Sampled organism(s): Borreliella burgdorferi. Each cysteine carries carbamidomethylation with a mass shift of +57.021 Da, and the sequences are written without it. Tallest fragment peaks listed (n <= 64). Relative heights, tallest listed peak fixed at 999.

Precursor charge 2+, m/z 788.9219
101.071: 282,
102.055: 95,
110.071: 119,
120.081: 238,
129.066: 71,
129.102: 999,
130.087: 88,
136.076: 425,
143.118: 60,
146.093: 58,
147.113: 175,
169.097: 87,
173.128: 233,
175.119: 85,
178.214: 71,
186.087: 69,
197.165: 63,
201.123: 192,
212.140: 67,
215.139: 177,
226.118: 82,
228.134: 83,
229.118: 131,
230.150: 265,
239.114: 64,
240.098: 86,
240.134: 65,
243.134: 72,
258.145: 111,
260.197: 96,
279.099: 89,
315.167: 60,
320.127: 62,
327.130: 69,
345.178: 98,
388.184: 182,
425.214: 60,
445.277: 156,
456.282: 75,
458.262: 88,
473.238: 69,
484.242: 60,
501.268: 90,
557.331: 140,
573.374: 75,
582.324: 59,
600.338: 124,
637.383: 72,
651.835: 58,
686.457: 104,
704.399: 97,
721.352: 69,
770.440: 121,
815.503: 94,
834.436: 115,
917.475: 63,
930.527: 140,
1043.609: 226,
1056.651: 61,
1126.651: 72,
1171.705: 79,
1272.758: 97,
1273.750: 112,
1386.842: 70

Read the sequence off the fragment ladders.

With a charge of 2+, the precursor at m/z 788.9219 amounts to 1575.829 Da as a neutral molecule.

y ions in order from the C-terminus, measured from water plus a proton (19.018):
y1 147.113: +128.095 = K
y2 260.197: +113.084 = L/I
y4 445.277: +185.080 = a gap (could be A + N, or G + Q, in either order)
y5 573.374: +128.097 = K
y6 686.457: +113.083 = L/I
y7 815.503: +129.046 = E
y8 930.527: +115.024 = D
y9 1043.609: +113.082 = L/I
y10 1171.705: +128.096 = K
From the final y ion to the whole peptide (MH+): 405.13 = a gap that this step does not resolve

Result: {405.13}KLDELK{185.080}LK, incomplete where a mass is shown. L is written for L/I.

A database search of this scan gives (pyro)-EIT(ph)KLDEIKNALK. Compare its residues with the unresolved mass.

The gap of 405.13 is (pyro)-EIT(ph), calculated 405.130.
The gap of 185.080 is NA, calculated 185.080.
The whole peptide comes to 1575.827 Da, against 1575.829 measured.

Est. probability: 99%
Fragment matches: y1-H2O at 129.102, y9 at 1043.609, y1 at 147.113, y4 at 445.277, y8 at 930.527, y6 at 686.457, y2 at 260.197, immonium E at 102.055, y7 at 815.503, y1-NH3 at 130.087, y10 at 1171.705, y5 at 573.374